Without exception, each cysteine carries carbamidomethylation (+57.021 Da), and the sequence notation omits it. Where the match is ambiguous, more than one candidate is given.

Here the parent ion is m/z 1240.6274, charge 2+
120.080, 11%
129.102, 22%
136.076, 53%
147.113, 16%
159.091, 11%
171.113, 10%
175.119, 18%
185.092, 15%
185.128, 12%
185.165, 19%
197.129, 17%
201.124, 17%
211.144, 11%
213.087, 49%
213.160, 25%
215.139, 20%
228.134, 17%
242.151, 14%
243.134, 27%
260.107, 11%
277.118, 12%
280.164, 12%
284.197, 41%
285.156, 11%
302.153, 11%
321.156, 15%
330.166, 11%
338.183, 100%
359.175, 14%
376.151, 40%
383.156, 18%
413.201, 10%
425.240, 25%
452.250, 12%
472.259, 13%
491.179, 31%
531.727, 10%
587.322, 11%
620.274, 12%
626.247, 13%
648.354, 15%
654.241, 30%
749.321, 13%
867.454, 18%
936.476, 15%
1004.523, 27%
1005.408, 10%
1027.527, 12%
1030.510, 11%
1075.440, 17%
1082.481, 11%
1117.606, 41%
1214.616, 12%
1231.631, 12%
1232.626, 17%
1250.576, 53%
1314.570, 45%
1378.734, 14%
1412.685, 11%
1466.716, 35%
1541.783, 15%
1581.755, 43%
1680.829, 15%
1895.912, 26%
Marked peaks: y2 = 338.183 | imm Y = 136.076 | y13 = 1581.755 | y9 = 1117.606 | b3 = 284.197 | y12 = 1466.716 | y8 = 1004.523 | y16 = 1895.912 | b2 = 213.160 | a2 = 185.165 | y7 = 867.454 | y1 = 175.119 | y10 = 1232.626 | internal TV = 201.124 | internal IN = 228.134 | y2-NH3 = 321.156 | y14 = 1680.829 | internal VAMG = 359.175 | b5 = 472.259 | p-H2O++ = 1231.631 | y10-H2O = 1214.616 | internal GIN = 285.156 | imm F = 120.080 | internal AMG = 260.107 | internal VAM = 302.153 | internal VA = 171.113
Candidate: IVAMGINTVDSFDIHTSILDYR
Probability correct: 99%
Alternatives: none in contention
Calculated monoisotopic mass: 2479.2417 Da
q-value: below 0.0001
Protein: Meso-diaminopimelate D-dehydrogenase (CLI71_10825, A0A0S3UJ72)
Protein positions: 80-101
Measured neutral mass: 2479.240 Da
Likely co-fragmented peptide: AIPDYDYITDPAAYYEM[+15.9949]YYK, charge 2, m/z 1241.04; its peaks: y1 = 147.113 | b2 = 185.128 | y4 = 620.274 | y5 = 749.321 | y7 = 1075.440 | y10 = 1314.570

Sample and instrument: Biological source: Prevotella intermedia ATCC 25611 = DSM 20706. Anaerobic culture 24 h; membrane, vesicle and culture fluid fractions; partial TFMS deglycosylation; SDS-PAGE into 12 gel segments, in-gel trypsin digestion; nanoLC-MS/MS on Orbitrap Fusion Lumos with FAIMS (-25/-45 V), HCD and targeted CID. Sample conditions: strain: ATCC 25611; medium: brain-heart infusion and tryptic soy broth with hemin, vitamin K and cysteine; time: 24 h growth. Proteins were subjected to digestion with trypsin. What were the spectra measured on? Orbitrap Fusion Lumos.